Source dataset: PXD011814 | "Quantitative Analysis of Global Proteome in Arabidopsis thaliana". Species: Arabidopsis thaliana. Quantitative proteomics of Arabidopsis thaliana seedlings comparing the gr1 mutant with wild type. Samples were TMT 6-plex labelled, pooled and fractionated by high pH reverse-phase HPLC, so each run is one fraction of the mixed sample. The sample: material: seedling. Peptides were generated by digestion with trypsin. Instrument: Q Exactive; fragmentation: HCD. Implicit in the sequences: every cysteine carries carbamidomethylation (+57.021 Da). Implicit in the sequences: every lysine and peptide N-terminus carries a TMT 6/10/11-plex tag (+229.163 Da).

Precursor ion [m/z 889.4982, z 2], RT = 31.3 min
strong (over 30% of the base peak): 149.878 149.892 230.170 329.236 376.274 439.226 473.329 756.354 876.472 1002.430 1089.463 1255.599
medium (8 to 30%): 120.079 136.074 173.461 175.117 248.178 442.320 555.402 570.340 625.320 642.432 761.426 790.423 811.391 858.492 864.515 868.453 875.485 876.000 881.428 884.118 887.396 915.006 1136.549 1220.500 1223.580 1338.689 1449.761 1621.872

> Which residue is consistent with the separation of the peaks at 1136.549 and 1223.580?
The distance between the peaks is 87.031, which fits the residue mass of serine (S), 87.032.

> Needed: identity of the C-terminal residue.
Arginine, i.e. R.

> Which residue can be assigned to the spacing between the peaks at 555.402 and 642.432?
The interval measures 87.030 and matches serine (S), residue mass 87.032.

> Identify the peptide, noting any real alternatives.
VILSPIDSVADTYR
Probability correct: 0.99

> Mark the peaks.
136.074 imm(Y) | 175.117 y1 | 230.170 whole tag | 329.236 b1 | 439.226 y3 | 442.320 b2 | 555.402 b3 | 642.432 b4 | 811.391 y7 | 1136.549 y10 | 1223.580 y11

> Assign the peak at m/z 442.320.
The peak at m/z 442.320 belongs to b2, i.e. the first 2 residues (VI), charge 1+.

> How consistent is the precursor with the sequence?
theoretical_mz=889.4985; error=-0.3 ppm.